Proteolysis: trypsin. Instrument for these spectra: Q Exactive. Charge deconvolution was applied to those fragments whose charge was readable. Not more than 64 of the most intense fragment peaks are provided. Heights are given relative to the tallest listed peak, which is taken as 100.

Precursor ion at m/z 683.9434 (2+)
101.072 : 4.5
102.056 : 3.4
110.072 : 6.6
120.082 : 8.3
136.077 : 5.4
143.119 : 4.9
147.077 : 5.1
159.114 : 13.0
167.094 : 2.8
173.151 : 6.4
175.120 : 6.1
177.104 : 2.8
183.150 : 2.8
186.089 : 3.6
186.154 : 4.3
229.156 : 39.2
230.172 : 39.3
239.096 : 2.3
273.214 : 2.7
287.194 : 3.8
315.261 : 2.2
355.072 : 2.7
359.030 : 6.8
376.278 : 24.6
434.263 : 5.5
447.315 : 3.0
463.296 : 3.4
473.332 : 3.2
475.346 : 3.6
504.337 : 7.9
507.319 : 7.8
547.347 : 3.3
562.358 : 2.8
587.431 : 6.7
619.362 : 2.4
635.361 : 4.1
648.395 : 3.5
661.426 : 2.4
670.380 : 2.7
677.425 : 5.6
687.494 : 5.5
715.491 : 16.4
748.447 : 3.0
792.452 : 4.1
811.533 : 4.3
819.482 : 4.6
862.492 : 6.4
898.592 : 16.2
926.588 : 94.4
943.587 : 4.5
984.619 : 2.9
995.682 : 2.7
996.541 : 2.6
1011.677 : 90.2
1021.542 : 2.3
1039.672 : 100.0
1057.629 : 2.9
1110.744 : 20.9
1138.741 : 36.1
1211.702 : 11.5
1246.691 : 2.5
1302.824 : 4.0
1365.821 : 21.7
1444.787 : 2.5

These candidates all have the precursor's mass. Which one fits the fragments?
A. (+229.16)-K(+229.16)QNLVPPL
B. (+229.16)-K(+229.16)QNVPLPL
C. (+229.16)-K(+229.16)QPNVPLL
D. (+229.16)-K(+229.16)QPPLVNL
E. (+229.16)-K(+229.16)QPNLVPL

The answer is E, (+229.16)-K(+229.16)QPNLVPL.

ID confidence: 90%
Peak annotations: 101.072 is imm(Q), 229.156 is y2, 230.172 is whole tag, 587.431 is b1, 687.494 is a2, 715.491 is b2, 898.592 is a4, 926.588 is b4, 1011.677 is a5, 1039.672 is b5, 1110.744 is a6, 1138.741 is b6